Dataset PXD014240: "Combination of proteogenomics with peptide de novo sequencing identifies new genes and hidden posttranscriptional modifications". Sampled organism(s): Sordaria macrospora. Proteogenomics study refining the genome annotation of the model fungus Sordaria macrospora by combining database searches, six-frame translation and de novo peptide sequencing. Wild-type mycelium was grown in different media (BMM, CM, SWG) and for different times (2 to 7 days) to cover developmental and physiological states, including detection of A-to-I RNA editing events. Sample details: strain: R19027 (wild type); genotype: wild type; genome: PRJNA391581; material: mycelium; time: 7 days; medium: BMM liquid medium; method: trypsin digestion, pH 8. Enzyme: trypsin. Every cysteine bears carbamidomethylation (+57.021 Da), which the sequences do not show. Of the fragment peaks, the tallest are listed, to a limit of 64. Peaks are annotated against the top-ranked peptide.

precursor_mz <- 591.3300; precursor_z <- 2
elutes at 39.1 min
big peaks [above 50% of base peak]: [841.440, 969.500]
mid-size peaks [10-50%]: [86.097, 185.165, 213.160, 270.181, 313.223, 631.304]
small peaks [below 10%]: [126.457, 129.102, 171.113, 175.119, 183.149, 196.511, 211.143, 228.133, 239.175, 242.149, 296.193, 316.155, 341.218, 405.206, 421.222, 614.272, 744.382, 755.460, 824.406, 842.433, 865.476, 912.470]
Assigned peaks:
86.097,immonium L/I
171.113,internal LG
175.119,y1
183.149,internal PL-CO
185.165,a2
211.143,internal PL
213.160,b2
242.149,internal LGA
270.181,b3
313.223,a4
316.155,y5^2
341.218,b4
405.206,y3
421.222,y7^2
614.272,y5-NH3
631.304,y5
744.382,y6
824.406,y7-NH3
841.440,y7
912.470,y8
969.500,y9
Top candidate: VLGAPLPETER [99%]
PTMs: none
Precursor error: +0.2 ppm
Matched intensity: 95%
Source protein: PX domain-containing protein (SMACR_06654, A0A8S8ZP50)
Location: 297-307
Order not fixed by the main ion series: V1-L2, P7-E8, T9-E10